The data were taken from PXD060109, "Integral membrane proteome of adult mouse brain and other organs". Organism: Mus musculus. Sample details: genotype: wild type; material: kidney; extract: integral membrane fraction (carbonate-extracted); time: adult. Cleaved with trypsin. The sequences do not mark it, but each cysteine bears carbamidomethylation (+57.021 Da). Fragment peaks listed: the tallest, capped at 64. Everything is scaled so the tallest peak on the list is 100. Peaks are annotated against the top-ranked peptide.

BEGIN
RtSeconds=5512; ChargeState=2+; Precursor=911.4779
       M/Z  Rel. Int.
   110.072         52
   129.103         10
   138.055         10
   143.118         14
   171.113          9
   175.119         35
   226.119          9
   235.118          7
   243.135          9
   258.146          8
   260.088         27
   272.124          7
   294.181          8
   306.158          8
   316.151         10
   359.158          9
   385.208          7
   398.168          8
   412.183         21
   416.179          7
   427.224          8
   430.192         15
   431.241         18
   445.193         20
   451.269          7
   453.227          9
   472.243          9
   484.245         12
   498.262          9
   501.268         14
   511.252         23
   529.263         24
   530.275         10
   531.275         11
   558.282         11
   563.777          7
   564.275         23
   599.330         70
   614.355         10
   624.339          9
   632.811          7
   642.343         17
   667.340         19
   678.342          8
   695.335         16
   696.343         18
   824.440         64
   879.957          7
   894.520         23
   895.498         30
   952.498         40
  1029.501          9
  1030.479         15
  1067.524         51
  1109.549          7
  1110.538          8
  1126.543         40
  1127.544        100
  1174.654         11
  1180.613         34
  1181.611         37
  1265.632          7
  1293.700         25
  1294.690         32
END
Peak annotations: 294.18 y2, 431.24 y3, 599.33 y5, 824.44 y7, 952.50 y9, 1067.52 y10, 1180.61 y11, 1293.70 y12, 171.11 b2, 258.15 b3, 430.19 b5, 529.26 b6, 642.34 b7, 129.10 y1-H2O, 412.18 b5-H2O, 511.25 b6-H2O, 624.34 b7-H2O, 143.12 a2, 501.27 a6, 614.36 a7, 226.12 internal-PQ, 260.09 internal-SGD, 272.12 internal-GDV, 306.16 internal-PAH, 359.16 internal-SGDV, 385.21 internal-GDVL, 453.23 internal-PAHF, 110.07 imm H, 1181.61 y11 isotope
ID: GLSGDVLIN[Deamidated]GAPQPAHFK 99%
PTMs: deamidation on N9
Formula: C82H128N22O25
Precursor mass error: -0.5 ppm
Share of listed intensity explained: 53%
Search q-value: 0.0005
Taxon: Mus musculus
Observed mass: 1820.941 Da
Stretches of unproven order: G1-L2, G4-D5, G10-A11, P12-Q13, P14-A15, F17-K18